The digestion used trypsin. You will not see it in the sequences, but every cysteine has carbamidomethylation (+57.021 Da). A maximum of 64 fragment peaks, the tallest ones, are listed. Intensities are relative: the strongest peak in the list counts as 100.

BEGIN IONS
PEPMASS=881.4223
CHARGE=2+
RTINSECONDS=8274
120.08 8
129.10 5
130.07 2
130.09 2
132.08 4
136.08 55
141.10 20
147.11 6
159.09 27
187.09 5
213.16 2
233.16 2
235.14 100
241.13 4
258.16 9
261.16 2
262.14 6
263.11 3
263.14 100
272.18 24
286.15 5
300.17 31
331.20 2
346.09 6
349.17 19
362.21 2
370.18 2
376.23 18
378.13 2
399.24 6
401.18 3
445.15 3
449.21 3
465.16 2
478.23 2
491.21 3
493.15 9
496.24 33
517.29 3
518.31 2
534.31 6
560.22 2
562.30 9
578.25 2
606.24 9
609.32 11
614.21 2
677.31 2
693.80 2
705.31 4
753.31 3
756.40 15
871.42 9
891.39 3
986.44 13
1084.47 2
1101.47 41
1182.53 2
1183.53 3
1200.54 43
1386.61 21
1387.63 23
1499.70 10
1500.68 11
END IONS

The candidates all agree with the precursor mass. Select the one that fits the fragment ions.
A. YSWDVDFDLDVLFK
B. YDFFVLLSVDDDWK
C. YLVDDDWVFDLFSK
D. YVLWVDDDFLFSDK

YVLWVDDDFLFSDK, candidate D. b and y ions matched: 1 for A, 1 for B, 6 for C and 17 for D.

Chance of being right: 0.99
What each peak is:
* 147.11 = y1 +K
* 262.14 = y2 +D
* 349.17 = y3 +S
* 496.24 = y4 +F
* 609.32 = y5 +L
* 756.40 = y6 +F
* 871.42 = y7 +D
* 986.44 = y8 +D
* 1101.47 = y9 +D
* 1200.54 = y10 +V
* 1386.61 = y11 +W
* 693.80 = y11^2
* 1499.70 = y12 +L
* 263.14 = b2 +YV
* 376.23 = b3 +L
* 562.30 = b4 +W
* 1500.68 = b12
* 129.10 = y1-H2O
* 130.09 = y1-NH3
* 478.23 = y4-H2O
* 1182.53 = y10-H2O
* 1183.53 = y10-NH3
* 235.14 = a2
* 534.31 = a4
* 213.16 = internal VL
* 233.16 = internal FL-CO
* 258.16 = internal WV-CO
* 261.16 = internal FL
* 272.18 = internal LW-CO
* 286.15 = internal WV
* 300.17 = internal LW
* 346.09 = internal DDD
* 378.13 = internal DDF
* 399.24 = internal VLW
* 401.18 = internal WVD
* 445.15 = internal VDDD
* 491.21 = internal DDFL
* 493.15 = internal DDDF
* 120.08 = Imm-F
* 136.08 = Imm-Y
* 159.09 = Imm-W
* 1387.63 = y11 iso1